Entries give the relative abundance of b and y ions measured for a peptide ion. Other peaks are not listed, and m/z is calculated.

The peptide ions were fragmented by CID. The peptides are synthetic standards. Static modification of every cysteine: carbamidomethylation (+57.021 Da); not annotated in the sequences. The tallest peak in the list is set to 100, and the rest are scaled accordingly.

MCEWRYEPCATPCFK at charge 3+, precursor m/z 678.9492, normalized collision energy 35
227.610	1	y(3)++
276.136	1	y(4)++
292.078	11	b(2)
294.181	2	y(2)
326.660	1	y(5)++
362.178	1	y(6)++
382.154	1	b(5)++
421.121	6	b(3)
442.194	2	y(7)++
454.212	1	y(3)
463.686	4	b(6)++
490.720	100	y(8)++
528.207	27	b(7)++
551.265	18	y(4)
576.734	7	b(8)++
607.200	4	b(4)
636.773	4	y(10)++
652.312	13	y(5)
656.749	16	b(9)++
692.268	6	b(10)++
714.824	8	y(11)++
723.349	16	y(6)
742.791	11	b(11)++
763.301	5	b(5)
791.318	1	b(12)++
807.863	33	y(12)++
871.333	1	b(13)++
872.385	83	y(13)++
883.380	8	y(7)
926.365	5	b(6)
944.867	4	b(14)++
952.400	30	y(14)++
980.433	42	y(8)
1055.407	41	b(7)
1109.475	1	y(9)
1152.460	1	b(8)
1272.539	1	y(10)
1312.491	1	b(9)
1383.528	1	b(10)
1484.576	1	b(11)

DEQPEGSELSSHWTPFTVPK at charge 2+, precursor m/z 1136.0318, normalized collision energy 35
343.234	3	y(3)
373.135	2	b(3)
444.282	4	y(4)
470.188	2	b(4)
591.350	1	y(5)
599.231	2	b(5)
600.314	1	y(10)++
648.771	1	b(12)++
656.252	1	b(6)
688.403	40	y(6)
700.372	1	y(12)++
741.810	1	b(13)++
743.284	2	b(7)
789.451	22	y(7)
792.334	2	b(14)++
808.409	3	y(14)++
836.920	16	y(15)++
840.860	1	b(15)++
872.327	7	b(8)
901.441	4	y(16)++
914.395	2	b(16)++
949.968	100	y(17)++
975.530	23	y(8)
985.411	8	b(9)
1013.997	13	y(18)++
1014.453	13	b(18)++
1062.979	5	b(19)++
1072.443	12	b(10)
1078.518	44	y(19)++
1112.589	18	y(9)
1159.475	3	b(11)
1199.621	16	y(10)
1286.653	29	y(11)
1296.534	12	b(12)
1399.737	18	y(12)
1482.613	25	b(13)
1528.779	9	y(13)
1583.661	41	b(14)
1615.812	5	y(14)
1672.833	12	y(15)
1680.714	1	b(15)
1801.875	2	y(16)
1898.928	8	y(17)
1928.830	6	b(17)

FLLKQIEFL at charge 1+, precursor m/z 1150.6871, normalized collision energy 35
374.244	2	b(3)
408.213	1	y(3)
502.339	6	b(4)
521.297	1	y(4)
630.397	26	b(5)
649.356	5	y(5)
743.481	39	b(6)
777.451	15	y(6)
872.524	63	b(7)
890.535	15	y(7)
1003.619	1	y(8)
1019.592	100	b(8)

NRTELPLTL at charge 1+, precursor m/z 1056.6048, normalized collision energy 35
346.234	1	y(3)
372.199	7	b(3)
443.286	40	y(4)
501.242	100	b(4)
556.370	10	y(5)
614.326	67	b(5)
685.413	1	y(6)
711.378	3	b(6)
786.461	1	y(7)
824.462	19	b(7)
925.510	59	b(8)
942.562	18	y(8)

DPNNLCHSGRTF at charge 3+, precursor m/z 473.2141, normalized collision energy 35
166.086	3	y(1)
212.121	5	y(3)++
213.087	11	b(2)
240.632	1	y(4)++
267.134	3	y(2)
284.148	1	y(5)++
352.677	17	y(6)++
426.177	8	b(7)++
480.257	20	y(4)
498.204	2	b(9)++
546.256	54	y(9)++
554.257	15	b(5)
567.289	36	y(5)
576.254	2	b(10)++
603.278	100	y(10)++
626.778	5	b(11)++
651.804	4	y(11)++
704.347	8	y(6)
714.288	5	b(6)
851.346	1	b(7)
864.378	2	y(7)
977.462	1	y(8)
995.400	1	b(9)

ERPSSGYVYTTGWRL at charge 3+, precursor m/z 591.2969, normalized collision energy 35
192.106	1	b(3)++
266.156	1	y(4)++
279.138	3	b(5)++
286.151	4	b(2)
288.203	7	y(2)
307.648	1	b(6)++
316.679	3	y(5)++
367.203	5	y(6)++
383.204	4	b(3)
389.180	5	b(7)++
438.714	27	b(8)++
448.735	10	y(7)++
470.236	9	b(4)
474.282	20	y(3)
498.269	14	y(8)++
520.246	21	b(9)++
531.304	30	y(4)
557.268	6	b(5)
570.770	50	b(10)++
579.801	100	y(9)++
608.311	2	y(10)++
614.289	5	b(6)
621.293	34	b(11)++
632.352	23	y(5)
649.804	14	b(12)++
695.344	6	y(12)++
733.399	15	y(6)
742.844	16	b(13)++
743.870	14	y(13)++
777.353	14	b(7)
820.894	99	b(14)++
821.920	35	y(14)++
876.421	14	b(8)
896.462	11	y(7)
995.531	2	y(8)
1039.484	3	b(9)
1140.532	1	b(10)
1215.616	1	y(10)

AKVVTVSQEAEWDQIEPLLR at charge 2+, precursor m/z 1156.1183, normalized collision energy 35
398.276	7	b(4)
401.287	2	y(3)
498.340	100	y(4)
499.324	31	b(5)
507.285	1	b(10)++
571.806	1	b(11)++
598.392	23	b(6)
627.382	60	y(5)
685.359	5	y(11)++
685.424	5	b(7)
722.359	1	b(13)++
740.466	22	y(6)
813.483	13	b(8)
813.910	13	y(13)++
857.426	2	y(14)++
868.525	75	y(7)
907.452	4	b(16)++
942.525	32	b(9)
957.484	2	y(16)++
983.552	58	y(8)
1012.520	2	b(18)++
1013.563	24	b(10)
1056.552	2	y(18)++
1120.600	4	y(19)++
1142.605	33	b(11)
1169.631	53	y(9)
1298.674	43	y(10)
1328.684	27	b(12)
1369.711	59	y(11)
1443.711	44	b(13)
1498.754	33	y(12)
1571.770	12	b(14)
1626.812	17	y(13)
1684.854	41	b(15)
1713.844	74	y(14)
1812.913	17	y(15)
1813.897	68	b(16)
1913.960	18	y(16)

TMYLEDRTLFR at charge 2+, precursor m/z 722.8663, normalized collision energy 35
233.095	13	b(2)
322.187	10	y(2)
346.714	100	y(5)++
396.159	23	b(3)
404.227	37	y(6)++
435.271	9	y(3)
455.210	1	b(7)++
468.749	2	y(7)++
509.243	5	b(4)
525.291	8	y(8)++
536.319	40	y(4)
562.276	3	b(9)++
606.822	28	y(9)++
638.285	4	b(5)
672.342	11	y(10)++
692.420	86	y(5)
753.312	16	b(6)
807.447	9	y(6)
909.413	12	b(7)
936.490	3	y(7)
1010.461	7	b(8)
1049.574	2	y(8)
1123.545	17	b(9)
1212.637	2	y(9)
1270.614	48	b(10)
1343.678	1	y(10)

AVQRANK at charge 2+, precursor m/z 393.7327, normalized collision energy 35
147.113	21	y(1)
171.113	27	b(2)
228.140	11	b(4)++
261.156	16	y(2)
299.171	15	b(3)
308.680	44	y(5)++
332.193	9	y(3)
358.214	32	y(6)++
455.272	13	b(4)
488.294	30	y(4)
526.310	30	b(5)
616.353	100	y(5)
640.353	68	b(6)
715.421	1	y(6)

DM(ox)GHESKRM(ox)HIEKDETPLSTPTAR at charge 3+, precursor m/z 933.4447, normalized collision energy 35
263.070	1	b(2)
273.156	1	y(5)++
337.116	1	b(6)++
373.214	1	y(7)++
401.163	1	b(7)++
444.257	10	y(4)
457.150	1	b(4)
472.264	1	y(9)++
479.214	1	b(8)++
536.785	1	y(10)++
545.304	6	y(5)
586.193	8	b(5)
632.336	15	y(6)
658.346	8	y(12)++
673.225	1	b(6)
677.803	8	b(11)++
722.868	6	y(13)++
742.324	27	b(12)++
745.420	5	y(7)
779.410	4	y(14)++
801.320	6	b(7)
806.372	35	b(13)++
842.473	100	y(8)
847.939	16	y(15)++
863.885	37	b(14)++
921.457	21	y(16)++
943.521	24	y(9)
957.421	5	b(8)
978.931	23	b(16)++
999.507	8	y(17)++
1027.457	1	b(17)++
1063.555	3	y(18)++
1072.563	59	y(10)
1083.999	3	b(18)++
1104.456	4	b(9)
1107.071	25	y(19)++
1127.515	2	b(19)++
1171.592	14	y(20)++
1187.590	36	y(11)
1226.565	5	b(21)++
1240.122	2	y(21)++
1241.515	3	b(10)
1268.632	3	y(22)++
1277.089	1	b(22)++
1312.608	5	b(23)++
1315.685	22	y(12)
1354.599	1	b(11)
1444.728	15	y(13)
1483.642	1	b(12)
1557.812	3	y(14)
1694.871	1	y(15)

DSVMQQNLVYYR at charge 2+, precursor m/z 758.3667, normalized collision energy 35
302.135	6	b(3)
338.182	20	y(2)
414.224	1	y(6)++
433.175	6	b(4)
478.253	1	y(7)++
501.246	100	y(3)
542.283	4	y(8)++
561.234	6	b(5)
600.314	37	y(4)
607.803	35	y(9)++
657.337	18	y(10)++
689.292	8	b(6)
700.853	2	y(11)++
713.398	10	y(5)
803.335	4	b(7)
827.441	22	y(6)
916.419	17	b(8)
955.500	31	y(7)
1015.488	49	b(9)
1083.558	30	y(8)
1178.551	18	b(10)
1214.599	12	y(9)
1313.667	1	y(10)
1341.614	9	b(11)

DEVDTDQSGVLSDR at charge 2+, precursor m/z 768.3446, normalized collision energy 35
245.077	12	b(2)
290.146	7	y(2)
344.145	13	b(3)
377.178	43	y(3)
431.225	2	y(8)++
459.172	8	b(4)
490.262	90	y(4)
539.262	3	y(10)++
560.220	16	b(5)
589.330	11	y(5)
596.776	4	y(11)++
646.310	100	y(12)++
646.352	100	y(6)
675.247	11	b(6)
710.831	11	y(13)++
733.384	46	y(7)
803.305	26	b(7)
861.442	26	y(8)
890.337	22	b(8)
947.359	5	b(9)
976.469	39	y(9)
1046.427	49	b(10)
1077.517	29	y(10)
1159.511	36	b(11)
1192.544	56	y(11)
1246.543	8	b(12)
1291.612	6	y(12)
1361.570	4	b(13)